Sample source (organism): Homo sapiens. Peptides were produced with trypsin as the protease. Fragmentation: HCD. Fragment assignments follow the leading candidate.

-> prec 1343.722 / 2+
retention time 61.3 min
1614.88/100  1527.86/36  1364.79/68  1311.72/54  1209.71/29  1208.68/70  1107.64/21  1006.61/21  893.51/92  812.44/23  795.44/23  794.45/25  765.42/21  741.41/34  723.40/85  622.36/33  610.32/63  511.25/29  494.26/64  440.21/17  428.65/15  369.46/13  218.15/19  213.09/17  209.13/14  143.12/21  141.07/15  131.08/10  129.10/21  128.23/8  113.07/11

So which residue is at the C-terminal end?
That is lysine (K).

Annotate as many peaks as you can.
218.15 = y2, 494.26 = y4, 622.36 = y5, 723.40 = y6, 893.51 = y8, 1006.61 = y9, 1107.64 = y10, 1208.68 = y11, 1364.79 = y13, 1527.86 = y14, 1614.88 = y15, 741.41 = b8, 812.44 = b9, 129.10 = y1-H2O, 440.21 = b5-H2O, 511.25 = b6-H2O, 610.32 = b7-H2O, 794.45 = b9-H2O, 143.12 = a2

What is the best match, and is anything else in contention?
GLGTEAVLAM[Oxidation]LSYGVTTLGLTKFEAK
Confidence: 99%
Runners-up: none in contention

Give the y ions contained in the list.
y2, y4, y5, y6, y8, y9, y10, y11, y13, y14 and y15.

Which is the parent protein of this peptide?
Alpha/beta-tubulin-N-acetyltransferase 9 (NAT9, Q9BTE0), residues 119 to 144.